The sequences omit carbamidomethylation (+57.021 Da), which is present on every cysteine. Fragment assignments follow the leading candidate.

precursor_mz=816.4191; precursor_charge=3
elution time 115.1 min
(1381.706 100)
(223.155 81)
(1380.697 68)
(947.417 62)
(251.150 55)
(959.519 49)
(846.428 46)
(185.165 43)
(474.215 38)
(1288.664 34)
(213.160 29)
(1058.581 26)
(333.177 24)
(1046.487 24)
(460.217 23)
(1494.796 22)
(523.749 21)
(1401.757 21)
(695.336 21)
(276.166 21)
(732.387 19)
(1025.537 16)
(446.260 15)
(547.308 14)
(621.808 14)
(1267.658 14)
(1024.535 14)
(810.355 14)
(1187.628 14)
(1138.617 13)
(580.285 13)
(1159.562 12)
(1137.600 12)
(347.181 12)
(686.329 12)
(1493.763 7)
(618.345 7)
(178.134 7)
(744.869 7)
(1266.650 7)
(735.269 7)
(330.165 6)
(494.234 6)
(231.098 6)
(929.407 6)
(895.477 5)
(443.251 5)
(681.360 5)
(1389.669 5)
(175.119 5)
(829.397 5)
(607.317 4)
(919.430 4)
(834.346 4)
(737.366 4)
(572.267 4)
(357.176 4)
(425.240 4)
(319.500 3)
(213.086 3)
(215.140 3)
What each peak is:
  333.177 y3
  446.260 y4
  547.308 y5
  618.345 y6
  732.387 y7
  846.428 y8
  959.519 y9
  1058.581 y10
  1187.628 y11
  1288.664 y12
  1401.757 y13
  213.160 b2
  443.251 b4
  695.336 b6
  810.355 b7
  947.417 b8
  474.215 b8++
  1046.487 b9
  523.749 b9++
  1159.562 b10
  580.285 b10++
  1389.669 b12
  744.869 b13++
  829.397 y8-NH3
  425.240 b4-H2O
  929.407 b8-H2O
  621.808 b11-H2O++
  686.329 b12-H2O++
  185.165 a2
  919.430 a8
  213.086 internal-ET-H2O
  215.140 internal-IT
  231.098 internal-ET
  330.165 internal-TEV
First choice: VLETHDDHVITEVLNNATIGEK
Certainty: 99%
Other candidates: -
Mods: none
Elemental formula: C105H171N29O38
Monoisotopic mass: 2446.2340 Da
Source protein: Pyruvate kinase (PBANKA_1125600, A0A509AKT1)
Protein positions: 169-190
Neutral mass: 2446.235 Da
Residues the ladder does not order: V1-L2, E3-T4, H5-D6, G20-K22

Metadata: Proteolytic enzyme: trypsin. MS/MS acquired on Q Exactive Plus.